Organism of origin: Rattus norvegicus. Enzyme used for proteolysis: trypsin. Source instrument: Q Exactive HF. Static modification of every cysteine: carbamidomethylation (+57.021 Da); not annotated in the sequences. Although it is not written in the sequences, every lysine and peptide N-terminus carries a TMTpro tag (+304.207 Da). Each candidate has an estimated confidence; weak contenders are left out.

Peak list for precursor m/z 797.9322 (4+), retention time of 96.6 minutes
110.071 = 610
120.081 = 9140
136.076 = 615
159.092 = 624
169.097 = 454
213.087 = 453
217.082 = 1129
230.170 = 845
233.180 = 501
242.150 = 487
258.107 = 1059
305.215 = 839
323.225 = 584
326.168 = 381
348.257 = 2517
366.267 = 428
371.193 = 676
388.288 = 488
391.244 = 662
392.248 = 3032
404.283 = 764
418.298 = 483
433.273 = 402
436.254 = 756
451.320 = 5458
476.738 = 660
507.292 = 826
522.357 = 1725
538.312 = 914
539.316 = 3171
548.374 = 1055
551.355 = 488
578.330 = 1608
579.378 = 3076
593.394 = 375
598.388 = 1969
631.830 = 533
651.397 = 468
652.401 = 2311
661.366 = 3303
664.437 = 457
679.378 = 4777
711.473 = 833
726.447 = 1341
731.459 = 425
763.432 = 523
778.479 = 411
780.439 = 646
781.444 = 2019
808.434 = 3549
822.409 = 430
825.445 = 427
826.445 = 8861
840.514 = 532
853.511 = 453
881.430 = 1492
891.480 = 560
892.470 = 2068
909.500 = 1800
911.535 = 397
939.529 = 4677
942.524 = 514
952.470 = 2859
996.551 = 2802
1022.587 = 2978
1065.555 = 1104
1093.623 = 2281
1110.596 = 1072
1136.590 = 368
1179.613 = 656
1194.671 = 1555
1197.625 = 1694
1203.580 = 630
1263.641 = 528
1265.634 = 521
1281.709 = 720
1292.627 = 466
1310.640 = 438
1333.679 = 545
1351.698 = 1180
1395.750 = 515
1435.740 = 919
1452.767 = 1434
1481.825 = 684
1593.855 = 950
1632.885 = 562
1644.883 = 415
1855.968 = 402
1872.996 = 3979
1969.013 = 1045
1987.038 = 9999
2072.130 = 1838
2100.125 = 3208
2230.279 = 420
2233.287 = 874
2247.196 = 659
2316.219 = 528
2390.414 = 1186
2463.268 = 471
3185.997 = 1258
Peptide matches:
  VFLNNLCPRPEIDNIFSEFGAK (confidence 0.99)
Formula: C133[13C]14H228N32[15N]4O40S | Mass error: +0.4 ppm | Share of listed intensity explained: 32% | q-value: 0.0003 | Source protein: 1-phosphatidylinositol 4,5-bisphosphate phosphodiesterase beta-1 (Plcb1, P10687) | Protein positions: 214-235 | Observed mass: 3187.700 Da
Matched peaks: b14 (1987.038), immonium F (120.081), y1 (451.320), b13 (1872.996), b15 (2100.125), y3 (579.378), a15 (2072.130), y2 (522.357), y4 (726.447), b14-H2O (1969.013), whole tag (305.215), b1 (404.283), b16 (2247.196), b17-H2O (2316.219), y6 (942.524), b2 (551.355), b18 (2463.268), b3 (664.437), b11 (1644.883), b4 (778.479), b13-NH3 (1855.968)